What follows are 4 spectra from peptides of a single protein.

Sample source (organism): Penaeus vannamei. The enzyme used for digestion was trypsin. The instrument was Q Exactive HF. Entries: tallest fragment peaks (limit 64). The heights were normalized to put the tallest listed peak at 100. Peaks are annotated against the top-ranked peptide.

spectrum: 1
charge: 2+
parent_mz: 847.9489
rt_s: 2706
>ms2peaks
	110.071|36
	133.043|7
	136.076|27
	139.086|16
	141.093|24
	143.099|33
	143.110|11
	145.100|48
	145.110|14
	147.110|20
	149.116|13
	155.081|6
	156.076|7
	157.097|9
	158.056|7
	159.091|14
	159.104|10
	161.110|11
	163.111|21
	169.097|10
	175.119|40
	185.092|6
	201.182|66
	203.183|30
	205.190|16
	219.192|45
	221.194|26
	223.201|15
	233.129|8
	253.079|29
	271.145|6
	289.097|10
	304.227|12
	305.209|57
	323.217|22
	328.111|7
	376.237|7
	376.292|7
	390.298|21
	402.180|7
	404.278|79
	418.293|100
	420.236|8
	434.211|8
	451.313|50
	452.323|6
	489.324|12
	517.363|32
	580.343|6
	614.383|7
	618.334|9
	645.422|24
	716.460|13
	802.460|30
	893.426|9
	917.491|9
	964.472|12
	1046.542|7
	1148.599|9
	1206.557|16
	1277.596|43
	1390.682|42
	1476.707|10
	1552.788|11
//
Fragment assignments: 175.12: y1 +R, 434.21: y3 +MQ, 618.33: y5 +AI, 802.46: y7 +AI, 917.49: y8 +D, 1046.54: y9 +E, 1206.56: y10 +C[Carbamidomethyl], 1277.60: y11 +A, 418.29: b1 +[iTRAQ8plex]-I, 489.32: b2 +A, 893.43: b5 +C[Carbamidomethyl]ED, 964.47: b6 +A, 1148.60: b8 +IA, 390.30: a1, 133.04: C(cam) immonium
Hits:
#1 [iTRAQ8plex]-IAC[Carbamidomethyl]EDAIAIMQR (prob. 0.99)

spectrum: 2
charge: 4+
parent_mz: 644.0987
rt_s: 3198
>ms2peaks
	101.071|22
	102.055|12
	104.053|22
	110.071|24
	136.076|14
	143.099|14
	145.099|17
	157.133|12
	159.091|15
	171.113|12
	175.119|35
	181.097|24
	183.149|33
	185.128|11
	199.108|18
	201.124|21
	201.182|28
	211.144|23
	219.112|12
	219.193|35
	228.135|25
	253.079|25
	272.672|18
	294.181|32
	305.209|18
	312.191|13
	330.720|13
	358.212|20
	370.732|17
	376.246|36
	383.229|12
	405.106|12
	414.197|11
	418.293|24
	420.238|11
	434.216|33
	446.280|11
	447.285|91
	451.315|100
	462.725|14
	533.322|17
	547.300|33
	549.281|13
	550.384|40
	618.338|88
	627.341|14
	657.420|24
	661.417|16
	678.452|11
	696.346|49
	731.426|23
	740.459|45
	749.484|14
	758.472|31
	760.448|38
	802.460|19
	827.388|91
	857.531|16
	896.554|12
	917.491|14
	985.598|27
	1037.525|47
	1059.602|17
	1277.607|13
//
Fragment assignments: 175.12: y1 +R, 434.22: y3 +MQ, 547.30: y4 +I, 618.34: y5 +A, 731.43: y6 +I, 802.46: y7 +A, 917.49: y8 +D, 1277.61: y11 +AC[Carbamidomethyl]E, 376.25: b1 +[iTRAQ8plex]-A, 447.29: b2 +A, 657.42: b4 +PL, 758.47: b5 +T, 857.53: b6 +V, 985.60: b7 +Q, 740.46: b5-18, 294.18: int. PLT-18, 312.19: int. PLT, 383.23: int. APLT, 405.11: int. C[Carbamidomethyl]ED, 101.07: Q immonium, 102.06: E immonium, 104.05: M immonium
Hits:
#1 [iTRAQ8plex]-AAPLTVQPTIAC[Carbamidomethyl]EDAIAIMQR (prob. 0.99)

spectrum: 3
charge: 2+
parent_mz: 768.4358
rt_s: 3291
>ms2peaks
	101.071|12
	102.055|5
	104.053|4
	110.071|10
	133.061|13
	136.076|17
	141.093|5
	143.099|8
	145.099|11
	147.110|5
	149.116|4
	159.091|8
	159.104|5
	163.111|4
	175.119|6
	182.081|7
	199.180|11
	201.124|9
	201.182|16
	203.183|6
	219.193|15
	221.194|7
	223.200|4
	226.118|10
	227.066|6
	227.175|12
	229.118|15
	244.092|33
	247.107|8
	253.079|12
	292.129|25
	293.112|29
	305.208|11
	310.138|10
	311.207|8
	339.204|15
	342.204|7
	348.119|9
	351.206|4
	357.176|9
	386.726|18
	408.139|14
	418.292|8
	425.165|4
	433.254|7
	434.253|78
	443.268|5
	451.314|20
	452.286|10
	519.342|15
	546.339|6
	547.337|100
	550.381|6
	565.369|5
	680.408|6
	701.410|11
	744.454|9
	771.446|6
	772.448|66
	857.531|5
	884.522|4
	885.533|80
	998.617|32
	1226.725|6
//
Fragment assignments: 182.08: y1 +Y, 310.14: y2 +Q, 425.17: y3 +D, 434.25: b1 +[iTRAQ8plex]-E, 547.34: b2 +I, 701.41: b4 +PG, 772.45: b5 +A, 885.53: b6 +I, 998.62: b7 +I, 1226.73: b9 +LD, 292.13: y2-18, 293.11: y2-17, 408.14: y3-17, 519.34: a2, 744.45: a5, 857.53: a6, 199.18: int. II-28, 201.12: int. LD-28, 226.12: int. PGA, 227.18: int. II, 229.12: int. LD, 244.09: int. DQ, 339.20: int. IPGA, 342.20: int. ILD, 357.18: int. LDQ, 452.29: int. PGAII, 565.37: int. PGAIIL, 101.07: Q immonium, 102.06: E immonium, 136.08: Y immonium
Hits:
#1 [iTRAQ8plex]-EIPGAIILDQY (prob. 0.99)

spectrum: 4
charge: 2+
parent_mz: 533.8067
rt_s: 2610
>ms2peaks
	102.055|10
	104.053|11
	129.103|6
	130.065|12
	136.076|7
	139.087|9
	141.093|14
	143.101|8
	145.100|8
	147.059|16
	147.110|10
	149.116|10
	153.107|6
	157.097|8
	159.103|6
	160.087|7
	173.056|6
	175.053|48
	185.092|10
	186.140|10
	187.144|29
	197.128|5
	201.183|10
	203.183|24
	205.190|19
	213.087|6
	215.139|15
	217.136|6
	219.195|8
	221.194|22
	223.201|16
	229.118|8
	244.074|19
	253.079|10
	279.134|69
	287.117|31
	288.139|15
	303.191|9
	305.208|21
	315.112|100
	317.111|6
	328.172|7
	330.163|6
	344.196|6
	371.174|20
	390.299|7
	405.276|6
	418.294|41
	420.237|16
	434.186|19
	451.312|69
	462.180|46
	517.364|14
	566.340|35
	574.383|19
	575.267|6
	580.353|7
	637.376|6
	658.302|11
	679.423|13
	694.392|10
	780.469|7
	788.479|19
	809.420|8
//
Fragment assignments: 279.13: y2 +PY, 418.29: b1 +[iTRAQ8plex]-I, 517.36: b2 +V, 574.38: b3 +G, 788.48: b5 +VD, 390.30: a1, 136.08: Y immonium
Hits:
#1 [iTRAQ8plex]-IVGVDPY (prob. 0.85)

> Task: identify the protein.
Cystathionine beta-synthase (C7M84_021871, A0A3R7PF73).

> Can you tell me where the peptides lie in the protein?
EIPGAIILDQY (182-192), IVGVDPY (246-252), AAPLTVQPTIACEDAIAIMQR (389-409), IACEDAIAIMQR (398-409).

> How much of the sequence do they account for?
39/524 residues (7%).